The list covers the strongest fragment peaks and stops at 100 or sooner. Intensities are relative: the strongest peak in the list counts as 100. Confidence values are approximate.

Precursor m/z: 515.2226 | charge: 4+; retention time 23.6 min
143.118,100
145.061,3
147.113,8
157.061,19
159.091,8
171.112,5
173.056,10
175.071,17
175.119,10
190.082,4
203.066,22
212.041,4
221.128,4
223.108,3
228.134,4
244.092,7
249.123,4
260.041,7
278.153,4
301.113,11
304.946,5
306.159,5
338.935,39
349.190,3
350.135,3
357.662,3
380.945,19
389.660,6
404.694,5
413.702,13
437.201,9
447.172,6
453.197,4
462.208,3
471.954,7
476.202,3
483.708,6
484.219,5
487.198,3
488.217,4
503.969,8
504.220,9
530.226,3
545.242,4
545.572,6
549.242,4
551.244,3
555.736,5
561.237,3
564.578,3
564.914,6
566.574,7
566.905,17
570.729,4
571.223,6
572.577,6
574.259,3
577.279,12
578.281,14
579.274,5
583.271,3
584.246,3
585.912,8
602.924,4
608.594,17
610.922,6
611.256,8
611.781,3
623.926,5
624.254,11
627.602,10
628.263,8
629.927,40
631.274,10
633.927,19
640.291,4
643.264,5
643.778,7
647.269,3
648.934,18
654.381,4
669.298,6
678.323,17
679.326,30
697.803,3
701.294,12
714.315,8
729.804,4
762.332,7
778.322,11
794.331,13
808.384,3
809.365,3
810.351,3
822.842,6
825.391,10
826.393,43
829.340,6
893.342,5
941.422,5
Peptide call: [Carbamidomethyl]-IGDQWDKQHDM[Oxidation]GHMMR
Probability correct: 0.40
Other contenders: IGD[Carbamidomethyl]QWDKQHDM[Oxidation]GHMMR (prob. 0.25); IGDQWD[Carbamidomethyl]KQHDM[Oxidation]GHMMR (prob. 0.10)
Precursor neutral mass: 2056.861 Da
Marked peaks (top candidate):
ion	m/z
a1	143.118
Imm-W	159.091
b1	171.112
y1	175.119
b2	228.134
internal GDQ	301.113
y2	306.159
y6-64^2+	357.662
y6^2+	389.660
y3	437.201
y7^2+	447.172
y9-18^2+	570.729
y9-17^2+	571.223
y13^3+	572.577
y4	574.259
b9^2+	583.271
y14^3+	610.922
y14^3+ M+1	611.256
y10-64^2+	611.781
y15^3+	629.927
y5	631.274
y10^2+	643.778
y11-64^2+	669.298
y11^2+	701.294
b11^2+	714.315
y12-64^2+	762.332
y6	778.322
y12^2+	794.331
y7-64	829.340
y7	893.342

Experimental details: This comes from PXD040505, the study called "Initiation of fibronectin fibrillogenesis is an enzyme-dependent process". The sample under study is from Homo sapiens. Proteins reduced with DTT, alkylated with iodoacetamide, trypsin digested in solution or in gel; C18 desalting; reverse-phase nanoLC on a Reprosil capillary; Q Exactive Plus or HF, positive mode, top 10 or top 18 HCD; MaxQuant or Andromeda search with lysine oxidation as a variable modification. Digest: trypsin. Method used for fragmentation: HCD.